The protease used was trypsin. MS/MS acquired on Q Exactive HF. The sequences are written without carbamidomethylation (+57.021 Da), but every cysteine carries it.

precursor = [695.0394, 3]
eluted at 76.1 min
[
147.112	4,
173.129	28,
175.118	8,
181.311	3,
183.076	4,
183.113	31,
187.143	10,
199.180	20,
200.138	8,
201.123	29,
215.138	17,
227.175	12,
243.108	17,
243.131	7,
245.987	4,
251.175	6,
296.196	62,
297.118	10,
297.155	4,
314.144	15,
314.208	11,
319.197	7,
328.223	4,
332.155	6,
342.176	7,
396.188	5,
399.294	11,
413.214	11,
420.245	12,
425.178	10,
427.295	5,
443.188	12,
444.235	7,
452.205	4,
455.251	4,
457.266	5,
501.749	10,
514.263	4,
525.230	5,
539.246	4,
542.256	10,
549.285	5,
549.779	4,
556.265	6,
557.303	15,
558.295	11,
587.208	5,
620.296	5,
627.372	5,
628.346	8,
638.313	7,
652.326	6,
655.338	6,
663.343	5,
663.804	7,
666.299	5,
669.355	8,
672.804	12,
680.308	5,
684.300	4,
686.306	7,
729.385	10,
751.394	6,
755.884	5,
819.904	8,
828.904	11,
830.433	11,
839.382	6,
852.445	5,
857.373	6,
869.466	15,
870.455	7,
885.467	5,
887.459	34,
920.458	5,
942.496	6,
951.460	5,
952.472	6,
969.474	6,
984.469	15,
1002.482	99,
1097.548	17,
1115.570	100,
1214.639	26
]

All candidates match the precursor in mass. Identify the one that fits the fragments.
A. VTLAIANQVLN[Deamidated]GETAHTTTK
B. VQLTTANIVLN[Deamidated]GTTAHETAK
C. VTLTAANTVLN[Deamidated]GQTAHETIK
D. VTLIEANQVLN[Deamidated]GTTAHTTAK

Option D. A count of matched b and y ions gives 4 for A, 2 for B, 4 for C and 21 for D.

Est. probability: 0.99
Peak labels:
1115.570: y11
1002.482: y10
296.196: b3-H2O
887.459: y9
183.113: b2-H2O
201.123: b2
173.129: a2
1214.639: y12
199.180: int. LI-CO
215.138: int. TL
243.108: int. NQ
1097.548: y11-H2O
557.303: y5
869.466: b8
314.144: int. ANQ
984.469: y10-H2O
227.175: int. LI
443.188: int. EANQ
420.245: y4
314.208: b3
413.214: int. ANQV
830.433: y8
399.294: a4
558.295: y11²⁺
828.904: y16²⁺
501.749: y10²⁺
187.143: int. TL-CO
729.385: y7
628.346: y6
819.904: y16-H2O²⁺
200.138: y2-H2O
342.176: int. NQV
319.197: y3
444.235: y9²⁺
457.266: int. TLIE
852.445: b8-NH3
885.467: y17²⁺
427.295: b4
627.372: b6
755.884: y15-NH3²⁺
549.285: y11-H2O²⁺
663.343: y13-NH3²⁺
549.779: y11-NH3²⁺
147.112: y1
328.223: int. TLI